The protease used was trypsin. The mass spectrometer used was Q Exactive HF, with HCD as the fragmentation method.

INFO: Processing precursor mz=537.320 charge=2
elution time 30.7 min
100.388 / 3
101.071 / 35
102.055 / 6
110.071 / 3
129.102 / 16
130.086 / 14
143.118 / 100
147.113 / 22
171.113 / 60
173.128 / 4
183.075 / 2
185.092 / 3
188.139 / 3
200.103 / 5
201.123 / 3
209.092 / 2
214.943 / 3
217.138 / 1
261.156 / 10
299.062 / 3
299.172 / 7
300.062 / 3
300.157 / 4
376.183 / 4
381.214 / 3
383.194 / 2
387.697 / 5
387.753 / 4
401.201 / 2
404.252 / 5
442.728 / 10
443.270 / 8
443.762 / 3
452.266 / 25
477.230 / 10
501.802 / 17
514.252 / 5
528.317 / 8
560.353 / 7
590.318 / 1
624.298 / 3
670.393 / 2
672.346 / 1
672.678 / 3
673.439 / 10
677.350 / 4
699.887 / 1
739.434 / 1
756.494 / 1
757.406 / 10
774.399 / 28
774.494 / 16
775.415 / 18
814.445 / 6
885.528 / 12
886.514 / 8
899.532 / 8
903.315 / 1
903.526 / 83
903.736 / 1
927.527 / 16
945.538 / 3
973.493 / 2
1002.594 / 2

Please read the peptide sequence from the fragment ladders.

Neutral mass 1072.625 Da (precursor m/z 537.320, 2+).

y ladder, read from the C-terminal end, beginning with water plus a proton (19.018):
y1 147.113: +128.095 = K
y? 404.252: +257.139 = a mass that would fit E + K, or R + T
y? 560.353: +156.101 = R
y? 673.439: +113.086 = L/I
y? 774.494: +101.055 = T
y? 903.526: +129.032 = E
y? 1002.594: +99.068 = V
Spacing between the final y ion and MH+: 71.04 = A

The b series goes from the N-terminus, and its starting value is a proton (1.007):
b2 171.113: +170.106 = a mass that would fit A + V, or G + L/I
b3 300.157: +129.044 = E
b4 401.201: +101.044 = T
b6 670.393: +269.192 = a mass that would fit L/I + R
b8 814.445: +144.052 = a mass that would fit G + S
b9 927.527: +113.082 = L/I
Last b -> MH+ - H2O (whole peptide): 128.10 = K

Together the steps give AVETLR<gap 144.052>LK, with each open stretch written as its mass. L is written for L/I.

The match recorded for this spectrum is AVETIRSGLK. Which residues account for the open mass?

144.052 = SG (calculated 144.053)
Peptide mass: 1072.624 Da (calculated).

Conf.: 99%
Peak assignments: 143.12 = a2, 903.53 = y8, 171.11 = b2, 452.27 = y8^2, 147.11 = y1, 501.80 = y9^2, 129.10 = y1-18, 774.49 = y7, 927.53 = b9, 130.09 = y1-17, 885.53 = y8-18, 673.44 = y6, 886.51 = y8-17, 899.53 = a9, 528.32 = precursor-18^2, 560.35 = y5, 814.45 = b8, 102.06 = imm E, 404.25 = y4, 387.75 = y7^2, 300.16 = b3, 1002.59 = y9, 670.39 = b6, 383.19 = b4-18, 401.20 = b4